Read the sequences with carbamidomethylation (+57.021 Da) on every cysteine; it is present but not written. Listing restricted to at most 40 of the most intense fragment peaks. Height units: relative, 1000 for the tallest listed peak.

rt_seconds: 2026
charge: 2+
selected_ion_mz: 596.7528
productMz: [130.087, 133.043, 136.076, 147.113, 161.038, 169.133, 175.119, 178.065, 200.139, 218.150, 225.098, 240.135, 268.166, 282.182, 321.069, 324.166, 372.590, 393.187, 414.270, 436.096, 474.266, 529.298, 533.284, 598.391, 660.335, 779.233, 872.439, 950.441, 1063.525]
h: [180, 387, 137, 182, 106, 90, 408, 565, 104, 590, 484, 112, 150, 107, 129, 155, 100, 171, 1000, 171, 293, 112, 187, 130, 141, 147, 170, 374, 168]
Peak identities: y(1) 147.113, y(2) 218.150, y(4) 414.270, y(5) 529.298, y(8) 872.439, b(2) 321.069, b(3) 436.096, b(6) 779.233, y(1)-NH3 130.087, y(2)-H2O 200.139, a(1) 133.043, internal PVA 268.166
Proposed peptide: CCDEVDPVAK
How sure: very strong, 99%
Elemental formula: C47H77N13O19S2 | Calculated monoisotopic mass: 1191.4900 Da | Mass error: +0.9 ppm | Matched intensity: 47% | Bond coverage: 6 of 9 | Species: Cajanus cajan | Residues whose order the peaks leave open: E4-V5, P7-V8

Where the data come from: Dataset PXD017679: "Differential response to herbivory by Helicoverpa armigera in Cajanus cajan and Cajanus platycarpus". Sampled organism(s): Cajanus cajan. Recorded for this sample: material: leaf. The proteins underwent trypsin digestion. Note that the instrument was Q Exactive HF.